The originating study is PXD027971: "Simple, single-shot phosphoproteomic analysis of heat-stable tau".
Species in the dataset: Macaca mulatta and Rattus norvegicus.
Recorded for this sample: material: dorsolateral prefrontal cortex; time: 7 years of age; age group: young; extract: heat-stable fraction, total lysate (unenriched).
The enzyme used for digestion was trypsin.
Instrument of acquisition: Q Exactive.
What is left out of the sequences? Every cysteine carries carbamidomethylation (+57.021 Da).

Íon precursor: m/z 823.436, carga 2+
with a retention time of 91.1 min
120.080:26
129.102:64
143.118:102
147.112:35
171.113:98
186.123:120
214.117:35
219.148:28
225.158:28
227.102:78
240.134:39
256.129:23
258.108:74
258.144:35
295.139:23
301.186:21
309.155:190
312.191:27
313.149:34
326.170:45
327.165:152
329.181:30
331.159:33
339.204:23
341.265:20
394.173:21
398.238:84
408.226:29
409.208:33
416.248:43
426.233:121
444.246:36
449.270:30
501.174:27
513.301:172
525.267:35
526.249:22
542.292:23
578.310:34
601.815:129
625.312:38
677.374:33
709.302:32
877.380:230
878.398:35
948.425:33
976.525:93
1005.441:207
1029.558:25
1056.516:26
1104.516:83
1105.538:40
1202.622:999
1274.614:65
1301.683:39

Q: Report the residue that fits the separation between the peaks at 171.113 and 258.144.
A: The residue matching the gap of 87.031 is serine (S), residue mass 87.032.

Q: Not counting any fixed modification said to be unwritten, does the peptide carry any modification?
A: None to report.

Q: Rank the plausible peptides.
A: GLSSVPEVAEVESSKK
How sure: 0.99

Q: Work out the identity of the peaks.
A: 129.102 y1-H2O | 143.118 a2 | 147.112 y1 | 171.113 b2 | 227.102 PE internal | 240.134 b3-H2O | 258.144 b3 | 326.170 VPE internal | 327.165 b4-H2O | 416.248 a5 | 426.233 b5-H2O | 444.246 b5 | 449.270 y4 | 526.249 PEVAE internal | 578.310 y5 | 601.815 y11++ | 677.374 y6 | 976.525 y9 | 1202.622 y11 | 1301.683 y12
Further peaks fit a co-eluting peptide: NVGTGLVGAPACGDVMK (2+), giving 214.117 b2 | 542.292 b6 | 709.302 y6 | 948.425 y9 | 1005.441 y10 | 1104.516 y11 | 1274.614 y13